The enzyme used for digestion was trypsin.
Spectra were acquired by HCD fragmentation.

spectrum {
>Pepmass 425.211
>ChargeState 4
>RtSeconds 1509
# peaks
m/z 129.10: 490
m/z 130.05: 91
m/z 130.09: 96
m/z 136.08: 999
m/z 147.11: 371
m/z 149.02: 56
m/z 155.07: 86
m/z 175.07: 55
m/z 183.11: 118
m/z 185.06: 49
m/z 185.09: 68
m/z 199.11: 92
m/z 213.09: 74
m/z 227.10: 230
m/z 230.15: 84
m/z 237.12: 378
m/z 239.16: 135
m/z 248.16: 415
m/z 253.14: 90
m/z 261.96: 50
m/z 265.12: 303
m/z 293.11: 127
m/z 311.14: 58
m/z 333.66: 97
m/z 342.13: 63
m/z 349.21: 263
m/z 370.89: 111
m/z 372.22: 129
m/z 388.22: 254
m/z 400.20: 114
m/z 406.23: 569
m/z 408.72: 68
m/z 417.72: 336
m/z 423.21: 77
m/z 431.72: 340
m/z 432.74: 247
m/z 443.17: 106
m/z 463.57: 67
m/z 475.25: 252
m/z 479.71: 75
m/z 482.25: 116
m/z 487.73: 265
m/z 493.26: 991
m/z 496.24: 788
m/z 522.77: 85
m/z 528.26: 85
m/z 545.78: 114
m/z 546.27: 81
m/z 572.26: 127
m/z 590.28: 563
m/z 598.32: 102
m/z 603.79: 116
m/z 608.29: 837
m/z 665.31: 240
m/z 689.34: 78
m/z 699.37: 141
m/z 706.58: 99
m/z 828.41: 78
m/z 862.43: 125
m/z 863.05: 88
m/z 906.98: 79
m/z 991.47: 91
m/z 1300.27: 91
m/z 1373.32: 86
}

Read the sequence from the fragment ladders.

The precursor appears at m/z 425.211 with charge 4+; its neutral mass is 1696.815 Da.

Start at 19.018 (water plus a proton) and follow the y series from the C-terminus:
y1 147.11: +128.09 = K
y2 248.16: +101.05 = T
y3 349.21: +101.05 = T
y4 406.23: +57.02 = G
y5 493.26: +87.03 = S
y6 608.29: +115.03 = D
The whole peptide (MH+) lies 1089.53 above the last y ion, matching residues not identified by this step

b ladder as read from the N-terminus, with a proton (1.007) as the base:
b 372.22: +371.21 = residues not identified by this step
b 598.32: +226.10 = a gap that may be E + P (this step gives no order)
b 699.37: +101.05 = T
b 862.43: +163.06 = Y
b 991.47: +129.04 = E

From b 991.47, y 608.29 and the neutral mass: 99.07 = V

Partial sequence: {371.21}{226.10}TYEVDSGTTK.

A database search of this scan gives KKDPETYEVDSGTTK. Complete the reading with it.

Gap 371.21 -> KKD (371.217)
Gap 226.10 -> PE (226.095)
The peptide's calculated mass is 1696.816 Da.

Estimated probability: 99%
What each peak is: 147.11 [y1]; 248.16 [y2]; 349.21 [y3]; 406.23 [y4]; 493.26 [y5]; 608.29 [y6]; 129.10 [b2(2+)]; 372.22 [b3]; 598.32 [b5]; 699.37 [b6]; 862.43 [b7]; 431.72 [b7(2+)]; 991.47 [b8]; 496.24 [b8(2+)]; 545.78 [b9(2+)]; 130.09 [y1-17]; 230.15 [y2-18]; 388.22 [y4-18]; 475.25 [y5-18]; 590.28 [y6-18]; 689.34 [y7-18]; 487.73 [b8-17(2+)]; 185.09 [int(DP-28)]; 199.11 [int(PE-28)]; 213.09 [int(DP)]; 227.10 [int(PE)]; 237.12 [int(TY-28)]; 265.12 [int(TY)]; 293.11 [int(YE)]; 342.13 [int(DPE)]; 443.17 [int(DPET)]; 136.08 [immonium Y]